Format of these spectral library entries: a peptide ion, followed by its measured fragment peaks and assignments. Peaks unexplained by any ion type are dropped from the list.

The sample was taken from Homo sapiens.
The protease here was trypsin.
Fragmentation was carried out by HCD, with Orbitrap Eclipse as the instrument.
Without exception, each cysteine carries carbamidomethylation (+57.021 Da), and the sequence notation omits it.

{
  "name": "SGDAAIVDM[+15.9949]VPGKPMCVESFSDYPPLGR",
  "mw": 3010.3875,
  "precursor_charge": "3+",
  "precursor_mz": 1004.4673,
  "peak_list": [[175.119,0.21,"y1"],[186.123,0.20,"int. GK"],[213.160,0.17,"int. IV"],[260.088,0.54,"b3"],[263.070,0.14,"int. DM[+15.9949]"],[283.176,0.57,"int. PGK"],[313.112,0.17,"b4-H2O"],[331.125,0.33,"b4"],[362.135,0.18,"int. VDM[+15.9949]"],[374.163,0.13,"a5"],[384.153,0.30,"b5-H2O"],[402.160,0.77,"b5"],[442.278,0.19,"y4"],[497.235,0.14,"b6-H2O"],[515.244,0.39,"b6"],[522.301,0.16,"y5-NH3"],[539.333,0.77,"y5"],[702.393,1.00,"y6"],[817.407,0.19,"y7"],[904.436,0.29,"y8"],[1018.977,0.88,"y18++"],[1051.526,0.16,"y9"],[1138.539,0.41,"y10"],[1199.526,0.20,"y21++"],[1249.588,0.56,"y11-H2O"],[1267.587,0.24,"y11"],[1754.764,0.48,"y15"]]
}
Certainty: 0.99

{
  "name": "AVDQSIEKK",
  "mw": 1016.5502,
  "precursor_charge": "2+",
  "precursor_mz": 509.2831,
  "peak_list": [[129.101,0.60,"y1-H2O"],[130.085,0.15,"y1-NH3"],[143.117,1.00,"a2"],[147.112,0.43,"y1"],[171.112,0.29,"b2"],[275.208,0.28,"y2"],[286.138,0.11,"b3"],[313.113,0.13,"int. DQS-H2O"],[331.124,0.14,"int. DQS"],[358.208,0.08,"y6-NH3++"],[386.243,0.07,"y3-H2O"],[404.249,0.10,"y3"],[424.234,0.18,"y7++"],[473.770,0.07,"y8++"],[517.331,0.06,"y4"],[604.364,0.22,"y5"],[715.400,0.12,"y6-NH3"],[732.430,0.15,"y6"],[829.444,0.09,"y7-H2O"],[830.428,0.07,"y7-NH3"],[847.454,0.89,"y7"]]
}
Certainty: 0.99